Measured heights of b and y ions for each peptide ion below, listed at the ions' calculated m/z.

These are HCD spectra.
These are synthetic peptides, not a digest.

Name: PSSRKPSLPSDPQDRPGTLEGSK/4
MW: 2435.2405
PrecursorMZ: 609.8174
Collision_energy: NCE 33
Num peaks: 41
147.11 77 y1
185.09 65 b2
234.14 44 y2
291.17 123 y3
327.19 12 b6²⁺
370.71 31 b7²⁺
420.21 24 y4
427.25 355 b8²⁺
428.89 27 y12³⁺
472.76 43 y9²⁺
475.77 27 b9²⁺
498.25 10 b14³⁺
519.29 28 b10²⁺
528.59 367 y15³⁺
533.29 14 y5
556.32 56 b5
566.29 12 y16³⁺
576.80 345 b11²⁺
594.30 15 y11²⁺
595.30 11 y17³⁺
625.33 24 b12²⁺
634.34 39 y6
635.33 31 b18³⁺
642.83 999 y12²⁺
700.34 98 y13²⁺
716.03 24 b20³⁺
722.38 39 y20³⁺
735.04 35 b21³⁺
740.40 28 b7
743.86 172 y14²⁺
746.87 14 b14²⁺
751.39 69 y21³⁺
780.40 207 y22³⁺
788.41 54 y8
792.39 676 y15²⁺
848.93 26 y16²⁺
853.49 193 b8
944.52 27 y9
1059.54 14 y10
1152.60 19 b11
1284.65 30 y12

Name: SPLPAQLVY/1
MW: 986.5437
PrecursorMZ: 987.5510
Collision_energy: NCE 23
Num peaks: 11
185.09 5 b2
298.18 15 b3
395.23 21 b4
466.27 63 b5
522.29 34 y4
594.32 229 b6
690.38 781 y6
707.41 536 b7
803.47 116 y7
806.48 999 b8
900.52 13 y8

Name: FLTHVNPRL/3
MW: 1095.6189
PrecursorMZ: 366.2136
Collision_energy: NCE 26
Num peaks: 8
132.10 619 y1
368.22 940 y6²⁺
385.26 237 y3
418.74 999 y7²⁺
475.28 680 y8²⁺
499.30 464 y4
598.37 799 y5
735.43 157 y6

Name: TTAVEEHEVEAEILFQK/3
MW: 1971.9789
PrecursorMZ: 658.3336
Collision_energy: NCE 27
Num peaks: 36
147.11 26 y1
203.10 212 b2
274.14 36 b3
275.17 40 y2
324.71 6 y5²⁺
373.21 13 b4
422.24 86 y3
424.75 7 y7²⁺
449.20 21 b8²⁺
498.74 8 b9²⁺
535.32 89 y4
563.26 19 b10²⁺
598.78 14 b11²⁺
648.41 71 y5
663.30 20 b12²⁺
671.85 66 y11²⁺
719.84 7 b13²⁺
736.38 64 y12²⁺
768.35 4 b7
776.38 5 b14²⁺
777.45 53 y6
800.90 159 y13²⁺
848.49 86 y7
850.43 280 y14²⁺
885.95 999 y15²⁺
897.39 20 b8
936.47 118 y16²⁺
977.53 94 y8
996.46 21 b9
1076.60 55 y9
1125.51 19 b10
1196.54 13 b11
1205.64 39 y10
1325.59 19 b12
1342.70 13 y11
1438.67 5 b13

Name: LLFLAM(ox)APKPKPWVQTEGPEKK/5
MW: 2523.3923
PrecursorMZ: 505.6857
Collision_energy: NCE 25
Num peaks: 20
147.11 55 y1
227.18 393 b2
251.16 27 y4²⁺
275.21 53 y2
279.67 38 y5²⁺
374.24 53 b3
433.56 19 y11³⁺
501.30 57 b9²⁺
501.30 57 y4
508.27 25 y9²⁺
558.32 96 y5
607.34 66 y16³⁺
613.35 23 b16³⁺
649.84 44 y11²⁺
656.35 115 y17³⁺
680.03 999 y18³⁺
687.37 31 y6
717.73 523 y19³⁺
766.75 68 y20³⁺
788.41 28 y7

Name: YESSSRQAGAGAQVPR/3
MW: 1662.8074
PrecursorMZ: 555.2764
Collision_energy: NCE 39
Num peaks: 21
175.12 80 y1
186.12 25 y3²⁺
272.17 136 y2
293.11 106 b2
371.24 45 y3
483.72 12 b9²⁺
499.30 55 y4
570.34 31 y5
599.33 50 y12²⁺
627.36 123 y6
642.84 113 y13²⁺
686.36 999 y14²⁺
698.39 69 y7
710.31 11 b6
745.36 21 b15²⁺
750.88 328 y15²⁺
755.42 126 y8
826.45 105 y9
954.51 64 y10
966.43 22 b9
1037.46 13 b10

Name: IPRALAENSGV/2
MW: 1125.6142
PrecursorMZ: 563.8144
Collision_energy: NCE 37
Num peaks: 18
118.09 438 y1
175.11 514 y2
211.14 29 b2
262.14 137 y3
367.25 122 b3
376.18 32 y4
376.23 22 b7²⁺
433.25 38 b8²⁺
438.28 196 b4
476.76 37 b9²⁺
551.37 230 b5
622.40 490 b6
751.45 999 b7
865.49 681 b8
916.48 56 y9
952.52 123 b9
1009.54 265 b10
1013.54 229 y10

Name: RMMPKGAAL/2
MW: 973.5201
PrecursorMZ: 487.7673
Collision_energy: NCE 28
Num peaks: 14
132.10 398 y1
203.14 546 y2
288.15 78 b2
351.18 100 b6²⁺
386.70 653 b7²⁺
419.19 999 b3
422.22 739 b8²⁺
516.24 70 b4
556.35 118 y6
644.34 651 b5
687.39 76 y7
701.36 156 b6
772.40 322 b7
843.43 162 b8

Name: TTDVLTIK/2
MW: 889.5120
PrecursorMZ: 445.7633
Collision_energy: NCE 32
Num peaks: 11
147.11 274 y1
203.10 313 b2
260.20 270 y2
318.13 94 b3
361.24 395 y3
417.20 27 b4
474.33 318 y4
530.28 43 b5
573.40 380 y5
688.42 999 y6
789.47 296 y7

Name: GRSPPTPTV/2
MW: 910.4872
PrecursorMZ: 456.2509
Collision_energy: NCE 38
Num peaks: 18
118.09 124 y1
199.61 52 b4²⁺
214.13 257 b2
219.13 337 y2
248.14 66 b5²⁺
298.66 64 b6²⁺
301.16 514 b3
316.19 384 y3
347.19 24 b7²⁺
397.71 7 b8²⁺
398.21 106 b4
417.23 8 y4
495.27 53 b5
514.29 7 y5
596.32 999 b6
611.34 5 y6
693.37 12 b7
794.42 48 b8

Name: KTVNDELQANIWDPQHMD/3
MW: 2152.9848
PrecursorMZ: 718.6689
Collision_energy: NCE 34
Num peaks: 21
134.04 142 y1
230.15 56 b2
265.09 60 y2
314.13 92 y5²⁺
329.22 57 b3
400.71 61 b7²⁺
402.14 803 y3
443.26 53 b4
500.26 95 b9²⁺
530.20 64 y4
558.29 142 b5
613.82 81 b11²⁺
627.26 999 y5
687.33 521 b6
742.28 280 y6
800.41 397 b7
812.90 153 b14²⁺
928.36 195 y7
928.47 173 b8
999.51 179 b9
1113.55 256 b10

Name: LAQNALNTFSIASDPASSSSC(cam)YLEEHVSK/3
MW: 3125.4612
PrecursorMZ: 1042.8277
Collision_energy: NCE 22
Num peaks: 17
313.19 172 b3
427.23 199 b4
470.27 187 y4
498.27 562 b5
611.35 490 b6
826.44 124 b8
840.88 673 y15²⁺
941.91 410 y17²⁺
973.51 205 b9
977.43 902 y18²⁺
1077.49 613 y20²⁺
1151.02 541 y21²⁺
1173.63 181 b11
1201.54 238 y22²⁺
1251.57 182 y10
1258.57 999 y23²⁺
1315.11 633 y24²⁺